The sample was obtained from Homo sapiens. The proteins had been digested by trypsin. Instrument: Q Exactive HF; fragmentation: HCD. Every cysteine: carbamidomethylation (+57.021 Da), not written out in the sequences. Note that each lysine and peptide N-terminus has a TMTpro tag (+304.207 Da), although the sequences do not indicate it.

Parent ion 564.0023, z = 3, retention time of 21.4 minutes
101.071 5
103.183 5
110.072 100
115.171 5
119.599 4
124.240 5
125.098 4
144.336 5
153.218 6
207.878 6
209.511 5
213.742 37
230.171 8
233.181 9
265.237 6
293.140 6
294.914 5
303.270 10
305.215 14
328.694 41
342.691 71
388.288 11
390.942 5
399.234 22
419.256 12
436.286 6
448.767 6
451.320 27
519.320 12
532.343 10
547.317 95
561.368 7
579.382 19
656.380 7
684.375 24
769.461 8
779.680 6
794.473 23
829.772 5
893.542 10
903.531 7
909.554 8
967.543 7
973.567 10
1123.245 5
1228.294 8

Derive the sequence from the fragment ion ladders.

From precursor m/z 564.0023 and charge 3+, the neutral mass comes to 1688.985 Da.

The y series is read from the C-terminus and starts from water plus a proton (19.018):
y1 451.320: +432.302 = K(+304.21)
y2 579.382: +128.062 = Q
y4 794.473: +215.091 = possibly N + T, or Q + S (order not shown)
y5 893.542: +99.069 = V
Gap between the last y ion and the whole peptide (MH+): 796.45 = an unassigned stretch

b ions read from the N-terminal end; the starting point is a proton (1.007):
b1 419.256: +418.249 = N with the terminal +304.21
b2 547.317: +128.061 = Q
b3 684.375: +137.058 = H

Across the two ladders, b 684.375 to the complement of y 893.542: 113.08 = L/I

So far the sequence reads NQHLV[215.091]QK, with masses in place of the unread parts. Leu and Ile weigh the same, so both are written L.

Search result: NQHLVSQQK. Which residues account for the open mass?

215.091 = SQ (calculated 215.091)
Calculated mass 1688.982 Da; observed 1688.985 Da.

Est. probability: 0.99
Annotation: 101.07 is imm Q, 110.07 is imm H, 305.22 is tag ion, 342.69 is b3(2+), 399.23 is b4(2+), 419.26 is b1, 448.77 is b5(2+), 451.32 is y1, 519.32 is a2, 547.32 is b2, 561.37 is y2-H2O, 579.38 is y2, 656.38 is a3, 684.38 is b3, 794.47 is y4, 893.54 is y5